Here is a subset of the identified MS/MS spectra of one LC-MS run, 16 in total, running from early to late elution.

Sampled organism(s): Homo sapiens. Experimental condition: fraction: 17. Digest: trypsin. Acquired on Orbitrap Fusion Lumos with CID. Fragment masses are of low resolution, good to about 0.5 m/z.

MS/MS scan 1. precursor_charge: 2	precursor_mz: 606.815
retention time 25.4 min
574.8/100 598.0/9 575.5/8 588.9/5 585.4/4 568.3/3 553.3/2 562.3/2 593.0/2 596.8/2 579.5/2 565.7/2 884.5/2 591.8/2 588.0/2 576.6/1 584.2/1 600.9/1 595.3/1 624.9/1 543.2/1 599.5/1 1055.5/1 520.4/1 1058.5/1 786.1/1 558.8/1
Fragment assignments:
- b3-H2O, 575.5
- precursor-H2O^2, 598.0
- b3-H2O 13C, 576.6
Proposed peptide: (tmt)-TYVGSM(ox)PGR
Match confidence: probable, 90%

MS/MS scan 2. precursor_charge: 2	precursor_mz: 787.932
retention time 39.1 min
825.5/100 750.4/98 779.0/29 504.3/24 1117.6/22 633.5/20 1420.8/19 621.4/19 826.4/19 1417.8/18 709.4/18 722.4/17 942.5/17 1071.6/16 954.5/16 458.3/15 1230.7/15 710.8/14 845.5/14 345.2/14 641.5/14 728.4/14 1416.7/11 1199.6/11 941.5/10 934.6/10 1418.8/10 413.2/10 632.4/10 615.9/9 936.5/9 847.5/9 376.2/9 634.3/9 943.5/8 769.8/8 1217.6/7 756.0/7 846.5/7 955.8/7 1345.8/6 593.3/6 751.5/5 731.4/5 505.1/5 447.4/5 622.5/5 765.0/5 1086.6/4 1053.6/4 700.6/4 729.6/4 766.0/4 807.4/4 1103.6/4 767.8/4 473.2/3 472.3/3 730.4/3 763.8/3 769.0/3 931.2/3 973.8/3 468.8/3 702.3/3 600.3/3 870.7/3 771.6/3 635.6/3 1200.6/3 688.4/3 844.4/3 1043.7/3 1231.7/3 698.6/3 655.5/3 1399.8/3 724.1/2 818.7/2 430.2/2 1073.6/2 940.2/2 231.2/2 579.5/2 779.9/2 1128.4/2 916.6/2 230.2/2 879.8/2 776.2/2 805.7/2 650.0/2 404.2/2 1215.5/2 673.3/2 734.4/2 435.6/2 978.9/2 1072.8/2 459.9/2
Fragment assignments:
- y1, 376.2
- y2, 447.4
- y3, 504.3
- y4, 641.5
- y5, 728.4
- y6, 825.5
- y6^2, 413.2
- y7, 954.5
- y8, 1117.6
- y9, 1230.7
- y9^2, 615.9
- b1, 345.2
- b2, 458.3
- b3, 621.4
- b4, 750.4
- b5, 847.5
- b6, 934.6
- b7, 1071.6
- b9, 1199.6
- y6-H2O, 807.4
- y7-H2O, 936.5
- b6-H2O, 916.6
- b7-H2O, 1053.6
- a3, 593.3
- a4, 722.4
- precursor-H2O^2, 779.0
- b3 13C, 622.5
- y5 13C, 729.6
- b4 13C, 751.5
- y6 13C, 826.4
- b7 13C, 1072.8
- b9 13C, 1200.6
- y9 13C, 1231.7
Proposed peptide: (tmt)-DLYEPSHGAK(tmt)
Match confidence: secure, 99%

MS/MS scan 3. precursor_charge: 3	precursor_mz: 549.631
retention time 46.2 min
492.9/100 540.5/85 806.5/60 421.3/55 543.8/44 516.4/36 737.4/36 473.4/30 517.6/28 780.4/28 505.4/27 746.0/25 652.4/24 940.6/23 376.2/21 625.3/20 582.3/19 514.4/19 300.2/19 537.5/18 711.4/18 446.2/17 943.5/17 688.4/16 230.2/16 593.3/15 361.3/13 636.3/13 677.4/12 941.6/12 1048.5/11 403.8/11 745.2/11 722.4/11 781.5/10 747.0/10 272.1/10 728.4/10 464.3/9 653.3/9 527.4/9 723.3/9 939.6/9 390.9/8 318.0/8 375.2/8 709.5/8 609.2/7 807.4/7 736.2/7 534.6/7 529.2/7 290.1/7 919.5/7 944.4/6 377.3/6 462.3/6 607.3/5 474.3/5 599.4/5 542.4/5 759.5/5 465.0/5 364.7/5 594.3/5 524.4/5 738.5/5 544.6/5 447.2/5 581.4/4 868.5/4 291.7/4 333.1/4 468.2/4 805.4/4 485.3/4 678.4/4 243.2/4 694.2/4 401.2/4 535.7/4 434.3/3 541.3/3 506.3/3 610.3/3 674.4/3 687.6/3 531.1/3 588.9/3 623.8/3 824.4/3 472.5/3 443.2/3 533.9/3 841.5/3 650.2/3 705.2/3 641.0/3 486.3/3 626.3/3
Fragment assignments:
- y2, 272.1
- y4, 485.3
- y5, 599.4
- y5^2, 300.2
- y6, 728.4
- y6^2, 364.7
- y7, 841.5
- y7^2, 421.3
- y10^2, 623.8
- y11^2, 652.4
- b2, 401.2
- b3, 514.4
- b4, 677.4
- b5, 806.5
- b6, 919.5
- b7, 1048.5
- b10^2, 688.4
- precursor-H2O^3, 543.8
- b4 13C, 678.4
- b5 13C, 807.4
Proposed peptide: (tmt)-NGLYEIENGRPR
Match confidence: secure, 99%

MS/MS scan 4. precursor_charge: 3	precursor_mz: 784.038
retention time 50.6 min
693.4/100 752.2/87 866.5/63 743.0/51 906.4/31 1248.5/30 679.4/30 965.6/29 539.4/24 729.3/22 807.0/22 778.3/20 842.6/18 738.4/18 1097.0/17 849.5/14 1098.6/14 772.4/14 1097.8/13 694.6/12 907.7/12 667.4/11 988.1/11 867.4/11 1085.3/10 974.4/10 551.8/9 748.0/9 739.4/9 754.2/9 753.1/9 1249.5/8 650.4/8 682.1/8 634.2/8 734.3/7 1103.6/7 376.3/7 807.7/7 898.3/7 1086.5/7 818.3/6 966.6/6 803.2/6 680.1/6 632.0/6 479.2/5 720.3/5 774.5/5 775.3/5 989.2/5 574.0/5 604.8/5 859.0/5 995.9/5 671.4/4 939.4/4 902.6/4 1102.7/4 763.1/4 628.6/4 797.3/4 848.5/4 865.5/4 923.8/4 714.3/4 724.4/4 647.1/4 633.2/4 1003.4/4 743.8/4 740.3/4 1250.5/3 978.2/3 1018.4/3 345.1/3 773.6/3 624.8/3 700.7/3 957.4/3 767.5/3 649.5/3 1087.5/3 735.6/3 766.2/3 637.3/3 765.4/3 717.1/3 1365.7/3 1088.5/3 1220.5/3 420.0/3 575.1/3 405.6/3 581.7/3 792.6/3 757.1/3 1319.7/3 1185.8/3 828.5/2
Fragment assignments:
- y1, 376.3
- y2, 539.4
- y3, 667.4
- y4, 738.4
- y5, 866.5
- y6, 965.6
- y7, 1102.7
- y7^2, 551.8
- y11^2, 859.0
- b1, 345.1
- b3, 634.2
- b4, 797.3
- b5, 957.4
- b6, 1085.3
- b7, 1248.5
- b8^2, 693.4
- b9^2, 743.0
- b10^2, 807.0
- b11^2, 842.6
- b12^2, 906.4
- b13^2, 988.1
- y3-NH3, 650.4
- y5-H2O, 848.5
- y5-NH3, 849.5
- precursor-H2O^3, 778.3
- y4 13C, 739.4
- y5 13C, 867.4
- y6 13C, 966.6
- b6 13C, 1086.5
- b7 13C, 1249.5
Proposed peptide: (tmt)-DC(cam)EYC(cam)QYHVQAQYK(tmt)
Match confidence: secure, 99%

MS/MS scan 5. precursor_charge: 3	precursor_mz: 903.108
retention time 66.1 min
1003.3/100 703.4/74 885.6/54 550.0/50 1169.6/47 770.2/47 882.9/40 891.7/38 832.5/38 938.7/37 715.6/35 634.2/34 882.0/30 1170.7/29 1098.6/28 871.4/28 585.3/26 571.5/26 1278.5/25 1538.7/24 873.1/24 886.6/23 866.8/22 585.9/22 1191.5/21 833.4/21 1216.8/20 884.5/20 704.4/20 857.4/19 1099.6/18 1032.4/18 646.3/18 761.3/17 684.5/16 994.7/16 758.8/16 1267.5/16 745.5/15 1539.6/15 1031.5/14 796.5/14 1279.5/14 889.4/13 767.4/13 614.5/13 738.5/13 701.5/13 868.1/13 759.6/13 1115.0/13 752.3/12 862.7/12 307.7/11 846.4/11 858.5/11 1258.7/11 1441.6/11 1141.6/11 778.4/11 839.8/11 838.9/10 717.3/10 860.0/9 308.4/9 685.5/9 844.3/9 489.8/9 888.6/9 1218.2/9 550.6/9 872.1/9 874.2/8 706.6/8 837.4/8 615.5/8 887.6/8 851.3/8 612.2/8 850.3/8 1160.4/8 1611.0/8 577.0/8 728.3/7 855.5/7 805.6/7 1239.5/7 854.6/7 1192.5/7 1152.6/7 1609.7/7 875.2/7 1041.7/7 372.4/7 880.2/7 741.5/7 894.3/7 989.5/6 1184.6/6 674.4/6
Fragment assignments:
- y5, 646.3
- y6, 703.4
- y7, 832.5
- y9, 1031.5
- y10, 1191.5
- y11, 1278.5
- y12, 1441.6
- y13, 1538.7
- y13^2, 770.2
- y14, 1609.7
- y14^2, 805.6
- y15^2, 862.7
- b3, 614.5
- b3^2, 307.7
- b5, 871.4
- b7, 1098.6
- b7^2, 550.0
- b8, 1169.6
- b8^2, 585.3
- b9^2, 634.2
- b10^2, 715.6
- b11^2, 758.8
- b12^2, 838.9
- b14^2, 938.7
- b15^2, 1003.3
- b18^2, 1160.4
- b19^2, 1216.8
- y14-H2O^2, 796.5
- b5-NH3, 854.6
- b8-NH3, 1152.6
- b10-H2O^2, 706.6
- y6 13C, 704.4
- y7 13C, 833.4
- b7 13C, 1099.6
- b8 13C, 1170.7
- y10 13C, 1192.5
- y11 13C, 1279.5
- y13 13C, 1539.6
Proposed peptide: (tmt)-LRDEQLNAPYSC(cam)QAEGPC(cam)LTR
Match confidence: secure, 99%

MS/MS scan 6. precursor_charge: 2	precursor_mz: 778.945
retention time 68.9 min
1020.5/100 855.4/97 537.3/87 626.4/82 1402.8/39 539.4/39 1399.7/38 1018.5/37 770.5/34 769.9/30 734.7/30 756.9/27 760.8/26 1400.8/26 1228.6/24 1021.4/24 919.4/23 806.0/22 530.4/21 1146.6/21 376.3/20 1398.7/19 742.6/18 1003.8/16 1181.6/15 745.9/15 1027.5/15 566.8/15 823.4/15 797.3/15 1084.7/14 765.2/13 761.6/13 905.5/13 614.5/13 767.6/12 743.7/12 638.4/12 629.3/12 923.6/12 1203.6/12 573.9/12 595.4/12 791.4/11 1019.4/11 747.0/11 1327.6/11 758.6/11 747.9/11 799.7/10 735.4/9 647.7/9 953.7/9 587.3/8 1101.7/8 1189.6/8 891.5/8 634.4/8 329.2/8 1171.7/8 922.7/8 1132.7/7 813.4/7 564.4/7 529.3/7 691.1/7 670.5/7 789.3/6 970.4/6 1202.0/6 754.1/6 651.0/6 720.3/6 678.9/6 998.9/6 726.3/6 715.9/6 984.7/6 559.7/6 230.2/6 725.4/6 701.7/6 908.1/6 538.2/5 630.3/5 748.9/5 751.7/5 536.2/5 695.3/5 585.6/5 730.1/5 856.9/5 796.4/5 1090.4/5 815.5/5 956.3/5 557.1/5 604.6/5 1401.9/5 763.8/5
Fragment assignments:
- y1, 376.3
- y2, 539.4
- y3, 638.4
- y5, 823.4
- y6, 970.4
- y7, 1027.5
- y8, 1084.7
- y9, 1171.7
- y10, 1228.6
- b1, 329.2
- b4, 530.4
- b5, 587.3
- b7, 791.4
- b8, 919.4
- b9, 1018.5
- b10, 1181.6
- a8, 891.5
- precursor-H2O^2, 769.9
- b9 13C, 1019.4
Proposed peptide: (tmt)-VGSGGFGQVYK(tmt)
Match confidence: secure, 99%

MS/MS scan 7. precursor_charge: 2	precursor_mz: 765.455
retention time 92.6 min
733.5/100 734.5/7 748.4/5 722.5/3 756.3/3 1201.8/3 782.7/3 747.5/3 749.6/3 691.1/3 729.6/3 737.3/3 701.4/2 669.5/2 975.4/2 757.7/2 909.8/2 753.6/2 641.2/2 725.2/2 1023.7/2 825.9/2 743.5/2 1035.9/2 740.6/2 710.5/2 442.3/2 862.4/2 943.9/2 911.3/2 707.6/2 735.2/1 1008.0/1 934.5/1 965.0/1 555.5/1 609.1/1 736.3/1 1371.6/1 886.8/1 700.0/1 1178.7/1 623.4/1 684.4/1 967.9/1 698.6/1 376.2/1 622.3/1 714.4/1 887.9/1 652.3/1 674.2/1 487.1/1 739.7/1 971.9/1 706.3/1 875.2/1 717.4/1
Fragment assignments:
- y6, 748.4
- y8, 975.4
- y10, 1201.8
- b4, 669.5
- b5, 782.7
Proposed peptide: (tmt)-VLLNIGQQM(ox)LR
Match confidence: probable, 90%

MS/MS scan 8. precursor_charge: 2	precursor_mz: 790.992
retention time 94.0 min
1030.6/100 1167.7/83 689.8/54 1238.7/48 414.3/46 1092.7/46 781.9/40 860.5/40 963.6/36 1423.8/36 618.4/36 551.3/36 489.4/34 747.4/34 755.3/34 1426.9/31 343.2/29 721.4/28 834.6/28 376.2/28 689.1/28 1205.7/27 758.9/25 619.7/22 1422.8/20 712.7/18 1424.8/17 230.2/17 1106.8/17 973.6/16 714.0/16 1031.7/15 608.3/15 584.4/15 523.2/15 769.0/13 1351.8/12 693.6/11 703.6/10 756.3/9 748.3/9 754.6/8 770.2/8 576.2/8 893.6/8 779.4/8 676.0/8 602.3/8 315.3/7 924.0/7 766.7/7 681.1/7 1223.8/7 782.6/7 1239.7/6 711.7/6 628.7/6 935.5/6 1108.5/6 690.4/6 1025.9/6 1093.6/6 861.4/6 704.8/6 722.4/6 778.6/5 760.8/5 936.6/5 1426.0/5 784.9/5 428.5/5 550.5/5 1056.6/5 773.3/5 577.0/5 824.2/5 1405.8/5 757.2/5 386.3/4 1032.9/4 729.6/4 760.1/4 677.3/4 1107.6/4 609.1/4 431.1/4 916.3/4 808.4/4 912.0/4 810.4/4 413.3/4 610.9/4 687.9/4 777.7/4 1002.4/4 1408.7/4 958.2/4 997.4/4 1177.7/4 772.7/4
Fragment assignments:
- y1, 376.2
- y2, 489.4
- y3, 618.4
- y4, 747.4
- y5, 860.5
- y6, 973.6
- y7, 1030.6
- y8, 1167.7
- y8^2, 584.4
- y9, 1238.7
- y9^2, 619.7
- b1, 343.2
- b2, 414.3
- b3, 551.3
- b4, 608.3
- b5, 721.4
- b6, 834.6
- b7, 963.6
- b8, 1092.7
- b9, 1205.7
- a1, 315.3
- a2, 386.3
- a3, 523.2
- a9, 1177.7
- precursor-H2O^2, 781.9
- b5 13C, 722.4
- y4 13C, 748.3
- y5 13C, 861.4
- y7 13C, 1031.7
- b8 13C, 1093.6
- y9 13C, 1239.7
Proposed peptide: (tmt)-LAHGLLEELK(tmt)
Match confidence: secure, 99%

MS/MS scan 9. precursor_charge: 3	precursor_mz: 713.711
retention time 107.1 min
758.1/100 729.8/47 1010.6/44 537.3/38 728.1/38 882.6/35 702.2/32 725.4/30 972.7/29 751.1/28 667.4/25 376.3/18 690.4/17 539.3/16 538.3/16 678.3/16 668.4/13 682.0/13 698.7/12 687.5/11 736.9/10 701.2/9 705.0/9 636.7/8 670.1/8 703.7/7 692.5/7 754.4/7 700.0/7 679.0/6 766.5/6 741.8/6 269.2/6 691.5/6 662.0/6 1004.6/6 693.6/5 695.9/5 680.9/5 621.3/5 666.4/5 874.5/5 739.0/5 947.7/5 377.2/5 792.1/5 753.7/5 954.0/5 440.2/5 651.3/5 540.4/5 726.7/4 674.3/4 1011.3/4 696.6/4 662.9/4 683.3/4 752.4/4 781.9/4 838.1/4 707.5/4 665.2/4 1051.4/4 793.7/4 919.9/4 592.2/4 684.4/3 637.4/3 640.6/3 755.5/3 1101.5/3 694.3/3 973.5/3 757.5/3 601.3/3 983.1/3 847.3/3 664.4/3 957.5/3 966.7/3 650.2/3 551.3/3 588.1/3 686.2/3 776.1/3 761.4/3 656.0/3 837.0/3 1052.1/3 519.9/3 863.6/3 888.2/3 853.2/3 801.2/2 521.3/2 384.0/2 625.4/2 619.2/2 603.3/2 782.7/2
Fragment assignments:
- y1, 376.3
- y2, 539.3
- y3, 667.4
- y4, 766.5
- b4, 754.4
- b6, 972.7
- b7, 1101.5
- b10^2, 687.5
- b11^2, 736.9
- b10-H2O^2, 678.3
- b11-H2O^2, 728.1
- y2 13C, 540.4
- y3 13C, 668.4
- b4 13C, 755.5
Proposed peptide: (tmt)-FDYVFAENGTVQYK(tmt)
Match confidence: probable, 90%

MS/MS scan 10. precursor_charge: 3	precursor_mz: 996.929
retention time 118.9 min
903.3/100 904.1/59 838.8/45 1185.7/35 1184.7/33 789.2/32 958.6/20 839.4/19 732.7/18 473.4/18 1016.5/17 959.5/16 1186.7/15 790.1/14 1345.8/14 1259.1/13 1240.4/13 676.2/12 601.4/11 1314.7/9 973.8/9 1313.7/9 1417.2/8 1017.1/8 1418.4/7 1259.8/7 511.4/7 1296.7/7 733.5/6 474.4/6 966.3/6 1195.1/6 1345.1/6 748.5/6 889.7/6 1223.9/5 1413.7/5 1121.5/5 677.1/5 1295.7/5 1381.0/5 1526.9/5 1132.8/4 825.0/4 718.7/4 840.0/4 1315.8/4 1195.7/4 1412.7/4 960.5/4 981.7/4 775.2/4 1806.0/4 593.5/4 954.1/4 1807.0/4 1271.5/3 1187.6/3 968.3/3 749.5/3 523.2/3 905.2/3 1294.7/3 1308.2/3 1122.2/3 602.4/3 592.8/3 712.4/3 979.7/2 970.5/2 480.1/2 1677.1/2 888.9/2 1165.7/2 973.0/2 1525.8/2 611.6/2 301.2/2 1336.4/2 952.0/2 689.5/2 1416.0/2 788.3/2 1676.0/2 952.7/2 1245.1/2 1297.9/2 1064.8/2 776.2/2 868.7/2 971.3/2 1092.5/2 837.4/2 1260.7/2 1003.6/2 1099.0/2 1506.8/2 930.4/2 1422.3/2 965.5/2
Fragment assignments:
- y2, 473.4
- y4, 601.4
- y5, 748.5
- y7, 958.6
- y9, 1184.7
- y9^2, 592.8
- y10, 1313.7
- y11, 1412.7
- y12, 1525.8
- b1, 301.2
- b3, 511.4
- b8^2, 676.2
- b9^2, 732.7
- b10^2, 789.2
- b11, 1676.0
- b11^2, 838.8
- b12^2, 903.3
- b14^2, 1016.5
- b19^2, 1259.1
- y10-H2O, 1295.7
- b17-H2O^2, 1185.7
- y2 13C, 474.4
- y4 13C, 602.4
- y5 13C, 749.5
- y10 13C, 1314.7
- b11 13C, 1677.1
Proposed peptide: (tmt)-APIPQK(tmt)QEILVEPEPLFGAPK(tmt)
Match confidence: secure, 99%

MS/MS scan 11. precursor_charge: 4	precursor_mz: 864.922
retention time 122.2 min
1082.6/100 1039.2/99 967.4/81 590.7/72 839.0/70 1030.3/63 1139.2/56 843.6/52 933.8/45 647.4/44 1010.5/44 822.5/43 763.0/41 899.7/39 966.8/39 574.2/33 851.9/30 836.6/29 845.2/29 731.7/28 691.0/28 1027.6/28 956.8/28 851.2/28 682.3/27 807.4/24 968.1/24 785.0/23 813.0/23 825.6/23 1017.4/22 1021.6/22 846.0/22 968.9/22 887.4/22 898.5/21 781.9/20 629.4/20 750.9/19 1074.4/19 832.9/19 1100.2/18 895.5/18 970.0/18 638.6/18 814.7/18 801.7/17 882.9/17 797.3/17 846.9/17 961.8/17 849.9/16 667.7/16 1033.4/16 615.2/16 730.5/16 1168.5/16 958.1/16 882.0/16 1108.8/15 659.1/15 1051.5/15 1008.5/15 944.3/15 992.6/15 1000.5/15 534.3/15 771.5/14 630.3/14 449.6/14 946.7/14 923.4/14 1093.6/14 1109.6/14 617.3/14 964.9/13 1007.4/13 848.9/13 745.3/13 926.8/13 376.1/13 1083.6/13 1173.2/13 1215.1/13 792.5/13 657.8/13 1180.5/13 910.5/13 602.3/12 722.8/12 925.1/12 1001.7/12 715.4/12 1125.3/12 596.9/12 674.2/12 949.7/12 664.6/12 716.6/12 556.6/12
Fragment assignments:
- y6, 822.5
- y7, 923.4
- y8, 1051.5
- y15^2, 882.9
- y17^2, 967.4
- y18^2, 1010.5
- y19^2, 1039.2
- y20^2, 1082.6
- y21^2, 1139.2
- b4, 574.2
- b10, 1180.5
Proposed peptide: (tmt)-VASSSSGNNFLSGSPASPMGDILQTPQFQM(ox)R
Match confidence: probable, 90%

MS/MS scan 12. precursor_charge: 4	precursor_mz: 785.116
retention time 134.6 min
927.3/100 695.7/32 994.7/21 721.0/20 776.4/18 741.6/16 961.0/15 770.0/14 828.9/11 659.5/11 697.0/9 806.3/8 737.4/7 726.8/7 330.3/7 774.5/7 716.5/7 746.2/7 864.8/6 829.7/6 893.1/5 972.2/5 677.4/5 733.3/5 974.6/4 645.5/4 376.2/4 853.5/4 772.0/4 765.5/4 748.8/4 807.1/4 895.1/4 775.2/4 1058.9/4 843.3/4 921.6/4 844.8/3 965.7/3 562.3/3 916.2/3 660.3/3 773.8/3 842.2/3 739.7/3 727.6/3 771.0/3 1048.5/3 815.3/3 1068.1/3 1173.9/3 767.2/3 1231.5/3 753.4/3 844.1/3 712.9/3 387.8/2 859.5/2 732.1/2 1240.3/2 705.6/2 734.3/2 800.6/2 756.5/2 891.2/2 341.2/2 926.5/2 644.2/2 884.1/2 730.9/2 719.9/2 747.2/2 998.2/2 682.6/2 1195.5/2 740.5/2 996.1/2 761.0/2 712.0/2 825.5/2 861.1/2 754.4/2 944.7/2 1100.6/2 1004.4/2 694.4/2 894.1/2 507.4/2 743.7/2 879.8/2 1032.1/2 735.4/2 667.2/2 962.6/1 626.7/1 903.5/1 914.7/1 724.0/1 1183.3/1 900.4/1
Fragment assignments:
- y1, 376.2
- y2, 562.3
- y3, 659.5
- y4, 774.5
- y12^2, 828.9
- y14^2, 893.1
- b7, 1048.5
- b12^2, 741.6
- b13^2, 770.0
- y4-H2O, 756.5
Proposed peptide: (tmt)-GEDESWDFGTGAGFYVDATEDPWK(tmt)
Match confidence: probable, 90%

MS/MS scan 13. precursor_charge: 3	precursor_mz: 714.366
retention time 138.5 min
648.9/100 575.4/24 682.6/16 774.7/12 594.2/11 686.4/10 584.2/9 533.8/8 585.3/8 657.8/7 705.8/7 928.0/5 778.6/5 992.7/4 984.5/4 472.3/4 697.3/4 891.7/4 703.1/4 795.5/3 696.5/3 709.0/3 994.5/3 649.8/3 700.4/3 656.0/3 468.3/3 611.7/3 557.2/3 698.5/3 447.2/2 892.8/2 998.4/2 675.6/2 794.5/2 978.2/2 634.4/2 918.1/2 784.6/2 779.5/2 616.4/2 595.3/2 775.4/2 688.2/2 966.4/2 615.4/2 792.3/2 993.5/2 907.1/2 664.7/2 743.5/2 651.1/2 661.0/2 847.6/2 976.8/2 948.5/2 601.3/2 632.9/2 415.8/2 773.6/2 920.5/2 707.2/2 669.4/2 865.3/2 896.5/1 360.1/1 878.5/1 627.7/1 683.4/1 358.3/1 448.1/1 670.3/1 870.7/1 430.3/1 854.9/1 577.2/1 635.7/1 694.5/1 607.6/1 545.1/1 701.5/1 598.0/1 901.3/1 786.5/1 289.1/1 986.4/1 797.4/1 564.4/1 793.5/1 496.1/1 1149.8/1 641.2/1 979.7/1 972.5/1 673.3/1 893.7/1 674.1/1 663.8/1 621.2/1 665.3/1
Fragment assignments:
- y4, 447.2
- y5, 594.2
- y7, 778.6
- b9^2, 682.6
- b11^2, 774.7
- b13^2, 891.7
- a3, 634.4
- y5 13C, 595.3
- y7 13C, 779.5
Proposed peptide: (tmt)-VFWTDLENEAIFSANR
Match confidence: probable, 90%

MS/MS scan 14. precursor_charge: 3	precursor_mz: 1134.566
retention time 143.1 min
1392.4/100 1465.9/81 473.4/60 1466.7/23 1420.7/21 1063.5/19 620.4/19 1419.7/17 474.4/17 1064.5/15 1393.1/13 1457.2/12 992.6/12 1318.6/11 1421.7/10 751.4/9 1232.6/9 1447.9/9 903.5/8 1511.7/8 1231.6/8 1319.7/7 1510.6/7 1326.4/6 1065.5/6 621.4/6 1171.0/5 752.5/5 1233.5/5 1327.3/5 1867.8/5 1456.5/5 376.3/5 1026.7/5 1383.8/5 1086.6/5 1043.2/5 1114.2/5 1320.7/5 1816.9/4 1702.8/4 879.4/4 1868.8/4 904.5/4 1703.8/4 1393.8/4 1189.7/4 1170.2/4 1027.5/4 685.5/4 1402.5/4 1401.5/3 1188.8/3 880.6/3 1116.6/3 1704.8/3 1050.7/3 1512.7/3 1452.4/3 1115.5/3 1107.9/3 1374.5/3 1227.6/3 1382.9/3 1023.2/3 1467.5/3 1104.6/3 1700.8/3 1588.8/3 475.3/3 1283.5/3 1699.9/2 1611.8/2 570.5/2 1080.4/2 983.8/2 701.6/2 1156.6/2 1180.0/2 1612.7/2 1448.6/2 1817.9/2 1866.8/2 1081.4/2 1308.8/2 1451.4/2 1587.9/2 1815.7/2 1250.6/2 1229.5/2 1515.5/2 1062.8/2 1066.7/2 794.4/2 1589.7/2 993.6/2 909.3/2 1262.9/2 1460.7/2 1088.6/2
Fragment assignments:
- y1, 376.3
- y2, 473.4
- y3, 620.4
- y4, 751.4
- y5, 879.4
- y6, 1026.7
- y12, 1699.9
- y19^2, 1170.2
- b4, 570.5
- b5, 685.5
- b7, 903.5
- b8, 1063.5
- b10, 1231.6
- b11, 1318.6
- b12, 1419.7
- b15, 1702.8
- y2 13C, 474.4
- y3 13C, 621.4
- y4 13C, 752.5
- b7 13C, 904.5
- y6 13C, 1027.5
- b8 13C, 1064.5
- b11 13C, 1319.7
- y12 13C, 1700.8
- b15 13C, 1703.8
Proposed peptide: (tmt)-GGLLDSMC(cam)PASTPSVLSSEQEFQMFPK(tmt)
Match confidence: secure, 99%

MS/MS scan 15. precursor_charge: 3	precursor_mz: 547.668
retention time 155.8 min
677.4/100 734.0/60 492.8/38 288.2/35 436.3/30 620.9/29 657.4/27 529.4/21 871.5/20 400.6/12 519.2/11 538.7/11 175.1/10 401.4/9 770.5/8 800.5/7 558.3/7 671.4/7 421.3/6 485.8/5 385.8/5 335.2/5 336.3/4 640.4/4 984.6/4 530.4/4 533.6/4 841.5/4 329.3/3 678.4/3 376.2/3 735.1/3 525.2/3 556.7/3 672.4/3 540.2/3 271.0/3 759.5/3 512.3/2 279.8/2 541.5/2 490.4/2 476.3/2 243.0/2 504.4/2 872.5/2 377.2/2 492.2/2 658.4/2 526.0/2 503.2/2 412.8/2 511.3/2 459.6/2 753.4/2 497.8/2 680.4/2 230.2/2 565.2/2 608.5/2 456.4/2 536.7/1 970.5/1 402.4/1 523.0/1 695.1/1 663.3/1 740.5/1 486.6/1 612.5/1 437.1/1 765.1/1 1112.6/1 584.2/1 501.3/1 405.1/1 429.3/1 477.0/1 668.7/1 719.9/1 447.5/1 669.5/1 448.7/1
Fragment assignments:
- y1, 175.1
- y2, 288.2
- y3, 401.4
- y4, 529.4
- y5, 657.4
- y5^2, 329.3
- y6, 770.5
- y6^2, 385.8
- y7, 841.5
- y7^2, 421.3
- y8^2, 485.8
- b3, 558.3
- b4, 671.4
- b5, 800.5
- b5^2, 400.6
- b6, 871.5
- b6^2, 436.3
- b7, 984.6
- b7^2, 492.8
- b9^2, 620.9
- b10^2, 677.4
- b11^2, 734.0
- y4-NH3, 512.3
- y5-NH3, 640.4
- y3 13C, 402.4
- y5 13C, 658.4
- b4 13C, 672.4
- b6 13C, 872.5
Proposed peptide: (tmt)-QTVLEALQQLIR
Match confidence: secure, 99%

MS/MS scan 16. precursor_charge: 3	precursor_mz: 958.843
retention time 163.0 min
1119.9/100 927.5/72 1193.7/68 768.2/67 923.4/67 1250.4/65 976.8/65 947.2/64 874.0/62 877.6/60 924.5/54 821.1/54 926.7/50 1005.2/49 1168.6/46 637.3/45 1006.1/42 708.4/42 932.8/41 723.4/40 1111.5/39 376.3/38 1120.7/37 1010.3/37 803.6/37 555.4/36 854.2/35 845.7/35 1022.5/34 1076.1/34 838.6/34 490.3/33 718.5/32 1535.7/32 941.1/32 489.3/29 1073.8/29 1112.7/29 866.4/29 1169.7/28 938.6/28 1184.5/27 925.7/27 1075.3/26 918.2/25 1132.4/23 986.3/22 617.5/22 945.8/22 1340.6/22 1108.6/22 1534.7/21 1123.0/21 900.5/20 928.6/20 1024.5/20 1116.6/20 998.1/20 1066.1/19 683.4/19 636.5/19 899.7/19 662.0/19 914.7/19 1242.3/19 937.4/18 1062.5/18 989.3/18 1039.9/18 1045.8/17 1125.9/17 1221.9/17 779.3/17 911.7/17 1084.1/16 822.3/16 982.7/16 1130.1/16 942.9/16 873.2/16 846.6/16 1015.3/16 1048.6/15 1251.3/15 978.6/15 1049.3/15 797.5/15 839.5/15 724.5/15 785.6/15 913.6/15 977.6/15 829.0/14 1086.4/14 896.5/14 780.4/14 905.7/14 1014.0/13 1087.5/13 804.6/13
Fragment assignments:
- y4, 490.3
- y5, 637.3
- y6, 708.4
- y7, 779.3
- y8, 866.4
- y9, 923.4
- y10, 1022.5
- y18^2, 947.2
- b3, 555.4
- b7, 982.7
- b13^2, 821.1
- b14^2, 877.6
- b16^2, 976.8
- b17^2, 1005.2
- b18^2, 1048.6
- b19^2, 1084.1
- b20^2, 1119.9
- b21^2, 1193.7
- b22^2, 1221.9
- b15-H2O^2, 918.2
- b19-H2O^2, 1075.3
Proposed peptide: (tmt)-VLLPLGC(cam)LSEAEELVVGSAAFGEER
Match confidence: probable, 90%